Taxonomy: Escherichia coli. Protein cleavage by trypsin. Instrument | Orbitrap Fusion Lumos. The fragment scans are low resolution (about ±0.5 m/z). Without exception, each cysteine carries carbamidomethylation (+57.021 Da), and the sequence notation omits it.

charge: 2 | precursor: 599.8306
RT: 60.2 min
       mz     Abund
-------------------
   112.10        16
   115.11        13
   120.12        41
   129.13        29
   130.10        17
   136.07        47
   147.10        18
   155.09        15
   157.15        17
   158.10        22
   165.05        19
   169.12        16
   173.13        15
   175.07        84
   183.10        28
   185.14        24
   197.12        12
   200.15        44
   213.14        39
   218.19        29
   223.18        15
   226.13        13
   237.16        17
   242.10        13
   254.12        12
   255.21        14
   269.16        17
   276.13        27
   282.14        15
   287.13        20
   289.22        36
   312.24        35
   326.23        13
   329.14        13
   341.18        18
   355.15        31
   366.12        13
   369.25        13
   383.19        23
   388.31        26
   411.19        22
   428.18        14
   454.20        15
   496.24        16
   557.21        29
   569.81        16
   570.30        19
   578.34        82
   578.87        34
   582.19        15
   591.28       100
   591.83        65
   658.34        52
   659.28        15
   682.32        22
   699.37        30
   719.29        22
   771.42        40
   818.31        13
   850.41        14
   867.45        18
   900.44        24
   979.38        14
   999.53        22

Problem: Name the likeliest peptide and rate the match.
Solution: (carb)-RVEITGPVER (confidence 0.85)

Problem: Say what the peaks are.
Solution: 175.07 [y1 +R]; 557.21 [y5]; 658.34 [y6 +T]; 771.42 [y7 +I]; 900.44 [y8 +E]; 999.53 [y9 +V]; 200.15 [b1 +(carb)-R]; 428.18 [b3 +VE]; 699.37 [b6 +ITG]; 157.15 [y1-H2O]; 158.10 [y1-NH3]; 287.13 [y2-NH3]; 282.14 [b2-NH3]; 411.19 [b3-NH3]; 682.32 [b6-NH3]; 867.45 [a8]; 591.28 [parent-H2O++]; 659.28 [y6 isotope]

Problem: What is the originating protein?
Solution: Malate synthase A (aceB, P08997), residues 91 to 100.

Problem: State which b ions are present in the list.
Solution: b1, b3 and b6.

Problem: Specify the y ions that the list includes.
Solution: y1, y5, y6, y7, y8 and y9.